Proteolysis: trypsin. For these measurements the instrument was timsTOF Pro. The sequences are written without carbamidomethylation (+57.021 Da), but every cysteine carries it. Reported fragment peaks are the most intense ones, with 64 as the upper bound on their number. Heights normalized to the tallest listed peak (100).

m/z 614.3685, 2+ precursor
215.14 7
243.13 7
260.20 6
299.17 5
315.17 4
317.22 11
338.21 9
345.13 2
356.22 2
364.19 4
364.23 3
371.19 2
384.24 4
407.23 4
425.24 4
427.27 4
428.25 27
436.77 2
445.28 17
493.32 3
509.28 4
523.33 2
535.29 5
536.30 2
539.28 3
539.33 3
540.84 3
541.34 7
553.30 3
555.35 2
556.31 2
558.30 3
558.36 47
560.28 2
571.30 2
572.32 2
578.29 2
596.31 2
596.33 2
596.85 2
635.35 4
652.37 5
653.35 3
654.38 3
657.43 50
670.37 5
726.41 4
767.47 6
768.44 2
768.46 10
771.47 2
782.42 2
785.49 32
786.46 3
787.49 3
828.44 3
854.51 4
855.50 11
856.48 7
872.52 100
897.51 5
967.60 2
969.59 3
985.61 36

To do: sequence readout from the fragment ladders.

The precursor has m/z 614.3685 and charge 2+, which gives a neutral mass of 1226.722 Da.

y series | from C-terminus | start H2O + H+ (19.018):
y2 260.20: +241.18 = possibly K + L/I
y3 317.22: +57.02 = G
y4 445.28: +128.06 = Q
y5 558.36: +113.08 = L/I
y6 657.43: +99.07 = V
y7 785.49: +128.06 = Q
y8 872.52: +87.03 = S
y9 985.61: +113.09 = L/I
The whole peptide (MH+) lies 242.12 above the last y ion, matching possibly E + L/I, or K + N, or N + Q

b series, read from the N-terminus, starting from a proton (1.007):
b2 243.13: +242.12 = possibly E + L/I, or K + N
b3 356.22: +113.09 = L/I
b5 571.30: +215.08 = possibly N + T, or Q + S
b6 670.37: +99.07 = V

Combined: <242.12>LSQVLQG<241.18>. These steps give only the mass of each gap. Each L may be isoleucine.

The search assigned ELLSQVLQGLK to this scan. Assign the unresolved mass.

EL accounts for the 242.12 gap (calc. 242.127).
LK accounts for the 241.18 gap (calc. 241.179).
The peptide's calculated mass is 1226.723 Da.

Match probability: 99%
Fragment ions:
260.20  y2
317.22  y3
445.28  y4
558.36  y5
657.43  y6
785.49  y7
872.52  y8
436.77  y8++
985.61  y9
243.13  b2
356.22  b3
571.30  b5
670.37  b6
427.27  y4-H2O
428.25  y4-NH3
541.34  y5-NH3
768.46  y7-NH3
854.51  y8-H2O
855.50  y8-NH3
967.60  y9-H2O
540.84  y10-H2O++
338.21  b3-H2O
425.24  b4-H2O
553.30  b5-H2O
652.37  b6-H2O
653.35  b6-NH3
215.14  a2
299.17  internal LQG
315.17  internal SQV